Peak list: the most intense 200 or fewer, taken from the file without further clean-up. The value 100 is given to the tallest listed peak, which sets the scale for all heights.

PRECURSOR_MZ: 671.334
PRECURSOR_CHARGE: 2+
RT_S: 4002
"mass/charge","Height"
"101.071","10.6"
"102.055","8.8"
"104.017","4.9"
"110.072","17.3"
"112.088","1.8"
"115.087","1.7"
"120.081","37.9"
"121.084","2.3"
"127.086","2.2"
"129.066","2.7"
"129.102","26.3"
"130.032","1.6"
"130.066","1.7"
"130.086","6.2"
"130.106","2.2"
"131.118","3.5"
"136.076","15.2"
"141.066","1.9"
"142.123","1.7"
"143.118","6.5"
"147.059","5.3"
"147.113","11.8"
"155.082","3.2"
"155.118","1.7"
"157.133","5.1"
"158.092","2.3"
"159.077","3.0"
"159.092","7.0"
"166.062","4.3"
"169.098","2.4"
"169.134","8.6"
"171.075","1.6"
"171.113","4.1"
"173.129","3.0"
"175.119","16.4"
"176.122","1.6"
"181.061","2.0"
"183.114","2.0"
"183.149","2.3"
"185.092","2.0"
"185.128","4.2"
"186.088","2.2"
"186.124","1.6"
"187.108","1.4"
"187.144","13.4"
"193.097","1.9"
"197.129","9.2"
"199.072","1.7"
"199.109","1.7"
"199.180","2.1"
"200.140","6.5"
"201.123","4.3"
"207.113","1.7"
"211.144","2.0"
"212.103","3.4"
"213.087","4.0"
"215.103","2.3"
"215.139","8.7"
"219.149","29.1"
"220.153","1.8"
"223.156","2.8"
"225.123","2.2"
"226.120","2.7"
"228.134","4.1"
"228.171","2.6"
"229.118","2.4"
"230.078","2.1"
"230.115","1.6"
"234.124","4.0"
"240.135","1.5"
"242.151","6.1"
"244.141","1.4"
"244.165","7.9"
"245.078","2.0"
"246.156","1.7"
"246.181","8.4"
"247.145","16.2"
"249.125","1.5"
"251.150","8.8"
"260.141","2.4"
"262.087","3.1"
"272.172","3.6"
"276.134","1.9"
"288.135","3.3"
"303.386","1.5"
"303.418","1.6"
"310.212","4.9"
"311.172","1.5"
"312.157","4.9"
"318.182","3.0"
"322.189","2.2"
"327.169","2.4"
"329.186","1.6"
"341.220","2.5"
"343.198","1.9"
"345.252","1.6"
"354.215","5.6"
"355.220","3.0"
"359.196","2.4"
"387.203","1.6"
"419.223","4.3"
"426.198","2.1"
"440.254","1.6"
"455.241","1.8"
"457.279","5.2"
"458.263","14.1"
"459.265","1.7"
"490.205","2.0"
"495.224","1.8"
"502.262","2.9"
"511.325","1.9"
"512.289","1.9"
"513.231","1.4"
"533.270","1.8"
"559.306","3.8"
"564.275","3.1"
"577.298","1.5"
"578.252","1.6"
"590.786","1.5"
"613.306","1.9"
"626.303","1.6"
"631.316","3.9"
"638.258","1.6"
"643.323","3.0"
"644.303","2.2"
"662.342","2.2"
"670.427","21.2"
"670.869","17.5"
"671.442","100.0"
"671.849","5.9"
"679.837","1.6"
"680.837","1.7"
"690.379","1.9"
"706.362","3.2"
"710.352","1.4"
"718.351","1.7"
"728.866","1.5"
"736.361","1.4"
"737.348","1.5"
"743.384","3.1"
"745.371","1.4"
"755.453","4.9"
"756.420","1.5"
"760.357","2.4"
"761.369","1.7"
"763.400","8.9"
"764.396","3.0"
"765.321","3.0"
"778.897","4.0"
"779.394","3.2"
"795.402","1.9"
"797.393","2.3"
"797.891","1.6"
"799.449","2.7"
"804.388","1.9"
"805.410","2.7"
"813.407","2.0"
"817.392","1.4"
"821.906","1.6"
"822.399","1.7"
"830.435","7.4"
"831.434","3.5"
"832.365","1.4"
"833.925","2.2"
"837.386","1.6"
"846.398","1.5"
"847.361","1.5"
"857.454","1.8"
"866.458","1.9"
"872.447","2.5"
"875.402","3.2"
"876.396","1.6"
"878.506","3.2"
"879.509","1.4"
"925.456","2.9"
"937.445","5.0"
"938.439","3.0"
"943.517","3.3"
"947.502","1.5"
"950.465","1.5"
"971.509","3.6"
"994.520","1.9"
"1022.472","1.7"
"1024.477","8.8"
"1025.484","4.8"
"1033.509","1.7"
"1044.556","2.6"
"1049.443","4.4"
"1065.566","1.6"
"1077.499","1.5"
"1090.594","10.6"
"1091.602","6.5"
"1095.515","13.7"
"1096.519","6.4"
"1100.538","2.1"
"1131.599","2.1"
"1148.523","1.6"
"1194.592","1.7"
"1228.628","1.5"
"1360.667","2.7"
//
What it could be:
1) FVASC[Propionamide]GFTPDVK | very strong
Modifications: propionamide on C5 | Molecular formula: C61H92N14O18S | Monoisotopic mass: 1340.6435 Da | Share of listed intensity explained: 25% | Backbone bonds with an ion: 9 of 11 | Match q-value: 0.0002 | Source protein: Transducin beta-like protein 2 (TBL2, Q9Y4P3) | Location: 243-254 | Neutral mass: 1340.653 Da
Identified fragments: y1 +K (147.11); y2 +V (246.18); y4 +PD (458.26); y5 +T (559.31); y7 +GF (763.40); y8 +C[Propionamide] (937.45); y9 +S (1024.48); y10 +A (1095.52); y11 +V (1194.59); b2 +FV (247.15); b3 +A (318.18); y1-H2O (129.10); y1-NH3 (130.09); y2-H2O (228.17); y3-H2O (343.20); y4-H2O (440.25); y10-H2O (1077.50); b4-H2O (387.20); a2 (219.15); int(PDV) (312.16); imm. F (120.08); imm. F 13C (121.08); a2 13C (220.15); y4 13C (459.27); y9 13C (1025.48); y10 13C (1096.52)

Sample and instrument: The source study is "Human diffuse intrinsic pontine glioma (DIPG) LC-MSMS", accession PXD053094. The analysed material came from Homo sapiens. Experimental condition: material: anti-Flag immunoprecipitate from whole-cell lysate; extract: Flag affinity pull-down, SDS-PAGE gel bands. Enzyme used for proteolysis: trypsin. Spectra were acquired by HCD fragmentation; the instrument was Q Exactive HF.